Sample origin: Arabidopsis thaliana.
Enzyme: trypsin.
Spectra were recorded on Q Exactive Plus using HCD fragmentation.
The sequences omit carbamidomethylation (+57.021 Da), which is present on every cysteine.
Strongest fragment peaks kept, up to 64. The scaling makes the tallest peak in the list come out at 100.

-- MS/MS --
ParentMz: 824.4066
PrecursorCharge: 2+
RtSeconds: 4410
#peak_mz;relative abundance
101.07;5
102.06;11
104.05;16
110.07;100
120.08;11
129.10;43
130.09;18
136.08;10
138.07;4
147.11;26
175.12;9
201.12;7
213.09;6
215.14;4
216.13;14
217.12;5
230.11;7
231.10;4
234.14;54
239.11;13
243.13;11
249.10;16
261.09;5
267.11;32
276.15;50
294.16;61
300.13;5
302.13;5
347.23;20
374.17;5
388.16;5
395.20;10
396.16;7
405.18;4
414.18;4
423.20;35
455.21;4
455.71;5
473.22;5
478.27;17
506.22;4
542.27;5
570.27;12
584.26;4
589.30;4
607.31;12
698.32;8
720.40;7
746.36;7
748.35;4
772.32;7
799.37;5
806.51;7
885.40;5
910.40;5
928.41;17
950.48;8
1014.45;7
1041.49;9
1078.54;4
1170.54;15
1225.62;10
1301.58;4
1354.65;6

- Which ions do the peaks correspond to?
  y1 +K (147.11), y2 +S (234.14), y3 +L (347.23), y4 +M (478.27), y5 +E (607.31), y6 +I (720.40), y8 +TE (950.48), y9 +Q (1078.54), y10 +F (1225.62), y11 +E (1354.65), y12^2 +H (746.36), b3 +GVH (294.16), b4 +E (423.20), b5 +F (570.27), b6 +Q (698.32), b7 +T (799.37), b8 +E (928.41), b9 +I (1041.49), b10 +E (1170.54), b11 +M (1301.58), y1-17 (130.09), y2-18 (216.13), y2-17 (217.12), y5-18 (589.30), b3-18 (276.15), b8-18 (910.40), b8-18^2 (455.71), a2 (129.10), a4 (395.20), internal-LS (201.12), internal-TE-18 (213.09), internal-EI-28 (215.14), internal-QT (230.11), internal-TE (231.10), internal-HE-28 (239.11), internal-EI (243.13), internal-HE-18 (249.10), internal-EM (261.09), internal-HE (267.11), internal-IEM (374.17), internal-HEF (414.18), internal-TEIE (473.22), internal-EFQT (506.22), imm(Q) (101.07), imm(E) (102.06), imm(M) (104.05), imm(H) (110.07), imm(F) (120.08)

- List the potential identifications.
  GVHEFQTEIEMLSK (0.99)

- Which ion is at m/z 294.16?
  For m/z 294.16, the assignment is b3: the first 3 residues (GVH), charge 1+.

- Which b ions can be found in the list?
  b3, b4, b5, b6, b7, b8, b9, b10 and b11.